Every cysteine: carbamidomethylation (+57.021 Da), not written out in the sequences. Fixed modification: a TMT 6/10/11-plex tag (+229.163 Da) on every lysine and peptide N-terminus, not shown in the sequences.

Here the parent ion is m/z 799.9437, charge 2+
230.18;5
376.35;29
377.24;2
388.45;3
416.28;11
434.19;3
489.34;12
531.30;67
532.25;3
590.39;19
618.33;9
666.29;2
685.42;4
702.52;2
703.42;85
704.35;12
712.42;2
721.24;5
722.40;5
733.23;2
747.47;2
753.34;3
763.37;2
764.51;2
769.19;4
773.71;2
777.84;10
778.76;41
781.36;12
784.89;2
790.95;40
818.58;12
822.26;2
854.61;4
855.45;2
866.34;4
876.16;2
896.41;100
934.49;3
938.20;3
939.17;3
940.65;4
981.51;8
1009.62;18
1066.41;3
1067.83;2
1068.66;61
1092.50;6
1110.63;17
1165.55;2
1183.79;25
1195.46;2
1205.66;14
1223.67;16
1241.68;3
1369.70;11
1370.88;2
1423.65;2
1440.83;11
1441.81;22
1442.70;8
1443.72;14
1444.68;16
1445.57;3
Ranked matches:
1) WDSYDLTIK (99%)
Mods: only the fixed ones; Formula: C69[13C]8H117N13[15N]2O21; Calculated mass: 1597.8758 Da; Matched intensity: 72%; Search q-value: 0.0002; Protein match: Protocadherin 1 (Pcdh1, F7BJK1); Protein positions: 82-90; Protein's organism: Mus musculus; Neutral mass: 1597.873 Da
Peak annotations:
230.18;5 ?
376.35;29 y1
377.24;2 y1 M+1
388.45;3 ?
416.28;11 b1
434.19;3 ?
489.34;12 y2
531.30;67 b2
532.25;3 b2 M+1
590.39;19 y3
618.33;9 b3
666.29;2 ?
685.42;4 y4-H2O
702.52;2 ?
703.42;85 y4
704.35;12 y4 M+1
712.42;2 ?
721.24;5 ?
722.40;5 ?
733.23;2 ?
747.47;2 ?
753.34;3 a4
763.37;2 b4-H2O
764.51;2 ?
769.19;4 ?
773.71;2 ?
777.84;10 ?
778.76;41 ?
781.36;12 b4
784.89;2 ?
790.95;40 parent-H2O^2
818.58;12 y5
822.26;2 ?
854.61;4 ?
855.45;2 ?
866.34;4 ?
876.16;2 ?
896.41;100 b5
934.49;3 ?
938.20;3 ?
939.17;3 ?
940.65;4 ?
981.51;8 ?
1009.62;18 b6
1066.41;3 ?
1067.83;2 ?
1068.66;61 y7
1092.50;6 b7-H2O
1110.63;17 b7
1165.55;2 ?
1183.79;25 y8
1195.46;2 ?
1205.66;14 b8-H2O
1223.67;16 b8
1241.68;3 ?
1369.70;11 ?
1370.88;2 ?
1423.65;2 ?
1440.83;11 ?
1441.81;22 ?
1442.70;8 ?
1443.72;14 ?
1444.68;16 ?
1445.57;3 ?

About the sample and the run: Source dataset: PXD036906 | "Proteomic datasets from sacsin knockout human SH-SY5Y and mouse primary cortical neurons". The sample originates from Mus musculus. The study asks how loss of sacsin, the protein mutated in the inherited cerebellar ataxia ARSACS, causes cellular deficits. Sacsin knockout and wild type human SH-SY5Y cells and mouse primary cortical neurons were profiled by proteome, phosphoproteome, kinome and surfaceome analyses. The single run here is a TMT-multiplexed primary neuron proteome search result that combines both genotypes. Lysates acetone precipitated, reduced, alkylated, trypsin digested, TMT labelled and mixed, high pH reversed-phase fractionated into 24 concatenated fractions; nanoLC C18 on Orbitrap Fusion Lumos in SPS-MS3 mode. Peptides were produced with trypsin as the protease. The spectra were recorded with CID fragmentation. Fragment tolerance: 0.5 m/z.